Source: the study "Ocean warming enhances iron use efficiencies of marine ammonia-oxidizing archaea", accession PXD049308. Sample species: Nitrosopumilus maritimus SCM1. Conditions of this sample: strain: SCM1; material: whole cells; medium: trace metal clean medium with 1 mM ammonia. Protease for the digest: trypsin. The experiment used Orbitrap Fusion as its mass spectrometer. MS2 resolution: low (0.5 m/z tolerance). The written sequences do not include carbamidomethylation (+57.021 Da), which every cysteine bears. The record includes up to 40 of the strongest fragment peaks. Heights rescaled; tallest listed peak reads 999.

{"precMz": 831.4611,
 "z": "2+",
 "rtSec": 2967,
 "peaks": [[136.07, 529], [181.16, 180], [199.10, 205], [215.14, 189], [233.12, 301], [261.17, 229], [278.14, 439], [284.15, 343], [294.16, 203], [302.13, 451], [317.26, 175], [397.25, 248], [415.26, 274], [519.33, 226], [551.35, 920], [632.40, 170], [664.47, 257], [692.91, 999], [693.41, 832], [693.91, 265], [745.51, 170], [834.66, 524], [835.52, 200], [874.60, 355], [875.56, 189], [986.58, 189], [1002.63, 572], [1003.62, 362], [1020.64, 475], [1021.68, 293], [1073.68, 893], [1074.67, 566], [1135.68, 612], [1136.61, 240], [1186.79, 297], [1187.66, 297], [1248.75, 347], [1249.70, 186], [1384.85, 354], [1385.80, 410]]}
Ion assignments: 261.17 [b2-NH3], 278.14 [b2], 519.33 [y5], 632.40 [y6], 692.91 [y13^2+], 745.51 [y7], 874.60 [y8], 875.56 [y8 isotope], 1002.63 [y9], 1003.62 [y9 isotope], 1073.68 [y10], 1074.67 [y10 isotope], 1186.79 [y11], 1384.85 [y13]
Candidates, best first:
1) YNPTLAQEIITSALK (confidence 0.99)
Formula: C75H124N18O24 | Mass error: +2.4 ppm | Share of listed intensity explained: 39% | Cleavages seen: 8 of 14 | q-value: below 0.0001 | Protein match: Solute binding protein-like protein (Nmar_0618, A9A385) | Observed mass: 1660.908 Da